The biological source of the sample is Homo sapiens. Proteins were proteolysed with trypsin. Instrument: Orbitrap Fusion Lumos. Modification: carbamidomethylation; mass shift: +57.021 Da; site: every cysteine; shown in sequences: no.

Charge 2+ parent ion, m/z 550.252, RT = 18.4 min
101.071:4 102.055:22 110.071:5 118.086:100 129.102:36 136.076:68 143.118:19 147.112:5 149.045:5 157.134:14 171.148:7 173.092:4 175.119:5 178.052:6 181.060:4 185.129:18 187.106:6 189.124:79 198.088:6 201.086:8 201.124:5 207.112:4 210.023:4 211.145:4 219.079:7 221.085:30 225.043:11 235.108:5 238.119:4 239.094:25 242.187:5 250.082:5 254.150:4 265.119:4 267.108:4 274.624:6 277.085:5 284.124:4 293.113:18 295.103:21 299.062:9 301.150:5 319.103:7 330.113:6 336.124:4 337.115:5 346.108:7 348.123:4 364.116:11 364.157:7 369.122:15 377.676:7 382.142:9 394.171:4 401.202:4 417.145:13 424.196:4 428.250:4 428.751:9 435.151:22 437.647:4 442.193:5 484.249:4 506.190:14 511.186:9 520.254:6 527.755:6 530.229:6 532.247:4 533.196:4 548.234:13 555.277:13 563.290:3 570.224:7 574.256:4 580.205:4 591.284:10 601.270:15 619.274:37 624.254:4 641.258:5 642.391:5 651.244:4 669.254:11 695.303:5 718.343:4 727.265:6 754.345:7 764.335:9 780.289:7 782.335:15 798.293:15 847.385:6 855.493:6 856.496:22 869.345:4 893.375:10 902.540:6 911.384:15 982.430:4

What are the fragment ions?
118.086 -> y1 +V | 189.124 -> y2 +A | 185.129 -> b2 +IA | 401.202 -> b4 +SE | 548.234 -> b5 +M[Oxidation] | 619.274 -> b6 +A | 782.335 -> b7 +Y | 911.384 -> b8 +E | 982.430 -> b9 +A | 254.150 -> b3-H2O | 530.229 -> b5-H2O | 555.277 -> b6-CH4SO | 601.270 -> b6-H2O | 718.343 -> b7-CH4SO | 764.335 -> b7-H2O | 847.385 -> b8-CH4SO | 893.375 -> b8-H2O | 157.134 -> a2 | 591.284 -> a6 | 754.345 -> a7 | 330.113 -> internal EM[Oxidation]A-H2O | 346.108 -> internal SEM[Oxidation]-H2O | 348.123 -> internal EM[Oxidation]A | 364.116 -> internal SEM[Oxidation] | 382.142 -> internal M[Oxidation]AY | 511.186 -> internal EM[Oxidation]AY | 102.055 -> immonium E | 136.076 -> immonium Y

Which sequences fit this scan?
IASEM[Oxidation]AYEAV
Conf.: secure, 99%

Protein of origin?
A-kinase anchor protein 4 (AKAP4, Q5JQC9), residues 270 to 279.

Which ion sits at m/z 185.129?
The signal at m/z 185.129 corresponds to b2, namely the first 2 residues (IA), charge 1+.